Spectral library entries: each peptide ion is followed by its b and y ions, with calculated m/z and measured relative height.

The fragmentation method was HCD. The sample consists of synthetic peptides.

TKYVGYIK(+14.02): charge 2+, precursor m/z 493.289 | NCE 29
161.128/4% y1
230.150/17% b2
274.213/3% y2
393.213/8% b3
437.276/2% y3
442.766/11% y7^2+
492.282/2% b4
494.297/17% y4
593.366/26% y5
756.429/100% y6
884.524/2% y7

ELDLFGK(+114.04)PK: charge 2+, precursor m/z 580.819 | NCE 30
147.113/3% y1
243.134/12% b2
244.166/45% y2
345.700/4% y5^2+
358.161/28% b3
402.242/2% y6^2+
459.756/1% y7^2+
471.245/6% b4
486.303/13% y3
516.298/1% y8^2+
543.325/94% y4
618.313/2% b5
675.335/8% b6
690.393/100% y5
803.477/24% y6
917.473/2% b7
918.504/52% y7
1031.588/1% y8

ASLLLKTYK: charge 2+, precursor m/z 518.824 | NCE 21
147.113/23% y1
159.076/15% b2
272.160/23% b3
310.176/3% y2
383.247/11% y6^2+
385.245/30% b4
411.224/26% y3
439.789/100% y7^2+
483.305/56% y8^2+
498.329/15% b5
539.319/40% y4
626.424/6% b6
652.403/89% y5
727.471/6% b7
765.487/73% y6
878.571/24% y7
890.535/16% b8
965.603/2% y8

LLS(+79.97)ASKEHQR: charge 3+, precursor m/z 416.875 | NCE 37
175.119/41% y1
220.622/6% y3^2+
227.175/5% b2
303.178/36% y2
340.673/5% b6^2+
349.191/17% y5^2+
392.707/27% y6^2+
405.194/5% b7^2+
428.225/6% y7^2+
440.236/87% y3
569.279/100% y4
680.338/4% b6
697.374/31% y5
784.406/25% y6
855.443/5% y7

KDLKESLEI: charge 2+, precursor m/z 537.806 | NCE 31
132.102/100% y1
244.129/33% b2
261.145/19% y2
307.679/4% b5^2+
351.195/4% b6^2+
357.213/48% b3
374.229/10% y3
407.737/19% b7^2+
472.258/69% b8^2+
485.308/42% b4
614.351/23% b5
701.383/31% b6
718.398/23% y6
814.467/87% b7
831.482/37% y7
943.509/100% b8
946.509/60% y8

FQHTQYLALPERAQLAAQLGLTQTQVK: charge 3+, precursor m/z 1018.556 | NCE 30
147.113/19% y1
246.181/21% y2
276.134/21% b2
374.240/10% y3
413.193/76% b3
475.287/28% y4
514.241/29% b4
603.346/12% y5
642.299/26% b5
704.394/24% y6
805.363/28% b6
817.478/7% y7
842.434/10% b14^2+
863.502/7% y16^2+
874.499/40% y8
898.976/12% b15^2+
918.447/22% b7
934.494/19% b16^2+
970.013/12% b17^2+
976.550/100% y18^2+
987.583/21% y9
989.484/29% b8
1033.092/38% y19^2+
1068.610/50% y20^2+
1090.584/17% b19^2+
1102.568/33% b9
1115.642/10% y10
1119.095/12% b20^2+
1125.152/40% y21^2+
1175.637/10% b21^2+
1186.679/14% y11
1206.684/48% y22^2+
1257.716/12% y12
1270.713/36% y23^2+
1321.237/47% y24^2+
1370.800/5% y13
1389.767/19% y25^2+

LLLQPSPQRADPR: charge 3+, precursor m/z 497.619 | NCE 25
175.119/2% y1
227.175/27% b2
272.172/100% y2
340.259/7% b3
468.318/5% b4
512.270/35% y9^2+
576.299/10% y10^2+
610.343/5% b11^2+
632.841/29% y11^2+
689.383/5% y12^2+